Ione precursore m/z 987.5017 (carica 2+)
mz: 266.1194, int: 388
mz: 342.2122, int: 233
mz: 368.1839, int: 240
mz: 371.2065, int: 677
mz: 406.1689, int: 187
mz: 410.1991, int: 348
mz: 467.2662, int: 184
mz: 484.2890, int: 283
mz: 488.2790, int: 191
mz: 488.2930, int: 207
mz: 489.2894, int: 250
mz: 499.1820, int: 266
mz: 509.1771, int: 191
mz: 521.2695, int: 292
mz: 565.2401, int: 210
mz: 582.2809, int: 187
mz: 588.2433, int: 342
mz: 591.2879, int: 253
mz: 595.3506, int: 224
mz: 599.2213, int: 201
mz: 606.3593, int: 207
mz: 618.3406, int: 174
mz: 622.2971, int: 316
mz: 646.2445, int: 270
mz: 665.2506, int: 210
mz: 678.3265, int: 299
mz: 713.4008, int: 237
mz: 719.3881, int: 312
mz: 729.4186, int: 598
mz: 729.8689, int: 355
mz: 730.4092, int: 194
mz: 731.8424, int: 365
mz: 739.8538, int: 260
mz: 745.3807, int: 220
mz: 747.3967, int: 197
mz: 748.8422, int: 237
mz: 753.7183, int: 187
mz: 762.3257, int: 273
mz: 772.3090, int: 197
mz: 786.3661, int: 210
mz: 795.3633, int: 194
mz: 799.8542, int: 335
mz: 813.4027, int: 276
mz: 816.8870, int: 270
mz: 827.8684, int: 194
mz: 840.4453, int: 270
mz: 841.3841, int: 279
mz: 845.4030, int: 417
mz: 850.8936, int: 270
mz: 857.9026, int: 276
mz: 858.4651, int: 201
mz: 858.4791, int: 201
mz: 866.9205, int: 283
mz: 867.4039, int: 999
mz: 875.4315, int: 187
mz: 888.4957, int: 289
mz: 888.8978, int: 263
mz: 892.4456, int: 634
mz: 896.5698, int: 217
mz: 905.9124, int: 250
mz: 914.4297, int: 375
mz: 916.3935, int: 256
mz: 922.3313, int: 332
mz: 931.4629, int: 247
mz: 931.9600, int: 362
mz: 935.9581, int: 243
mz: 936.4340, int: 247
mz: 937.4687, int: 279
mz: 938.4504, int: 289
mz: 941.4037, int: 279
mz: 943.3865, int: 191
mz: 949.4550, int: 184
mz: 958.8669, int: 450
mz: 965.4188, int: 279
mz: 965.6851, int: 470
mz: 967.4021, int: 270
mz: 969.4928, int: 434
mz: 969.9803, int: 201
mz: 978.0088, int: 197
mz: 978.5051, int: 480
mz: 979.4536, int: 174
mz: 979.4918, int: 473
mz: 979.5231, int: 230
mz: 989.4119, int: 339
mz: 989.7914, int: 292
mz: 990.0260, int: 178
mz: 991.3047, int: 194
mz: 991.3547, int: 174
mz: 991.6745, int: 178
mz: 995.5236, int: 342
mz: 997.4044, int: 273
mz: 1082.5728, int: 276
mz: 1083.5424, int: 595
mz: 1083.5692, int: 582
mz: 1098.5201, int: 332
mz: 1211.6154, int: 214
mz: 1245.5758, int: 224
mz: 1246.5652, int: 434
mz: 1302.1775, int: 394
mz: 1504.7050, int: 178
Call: LKTQYEESHEQIEALR [45%] / IKTQYEESHEQIEALR [45%]
I/L variants: identical fragment masses.
Observed mass: 1972.989 Da
Peak labels (best match):
ion	m/z
y3-NH3	342.2122
y4	488.2790
b11-H2O²⁺	678.3265
y6	729.4186
b6-H2O	745.3807
y7-H2O	840.4453
y14-H2O²⁺	857.9026
y7	858.4651
y14²⁺	866.9205
b7-NH3	875.4315
b7	892.4456
prec-H2O²⁺	978.5051
b8	979.4918
y8	995.5236
y9	1082.5728
b9-H2O	1098.5201
y10	1211.6154
b10	1245.5758

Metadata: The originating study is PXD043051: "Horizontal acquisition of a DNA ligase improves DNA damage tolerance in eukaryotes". The sample analysed here came from Adineta vaga. Sample details: material: whole animal soluble protein extract. The sample was digested using trypsin. Mass spectrometer: timsTOF Pro.